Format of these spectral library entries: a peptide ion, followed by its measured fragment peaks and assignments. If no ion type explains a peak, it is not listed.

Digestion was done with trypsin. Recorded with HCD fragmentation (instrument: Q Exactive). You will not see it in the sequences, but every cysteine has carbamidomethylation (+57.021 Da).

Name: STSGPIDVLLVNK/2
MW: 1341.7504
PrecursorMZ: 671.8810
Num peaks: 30
129.103 58 y1-H2O
130.086 11 y1-NH3
147.113 28 y1
155.082 22 int. GP
161.092 68 a2
171.077 48 b2-H2O
183.150 37 int. PI-CO
189.087 63 b2
211.145 15 int. PI
242.114 14 int. SGP
258.108 36 b3-H2O
261.156 80 y2
315.130 23 b4-H2O
326.171 25 int. PID
327.205 19 int. LVN
360.225 41 y3
425.241 12 int. PIDV
441.270 13 int. IDVL
473.309 48 y4
505.817 71 y9²⁺
534.327 12 y10²⁺
538.321 11 int. PIDVL
568.838 19 y11-H2O²⁺
586.394 39 y5
685.464 34 y6
800.487 100 y7
913.573 31 y8
1010.628 63 y9
1067.648 48 y10
1154.678 67 y11
ID confidence: secure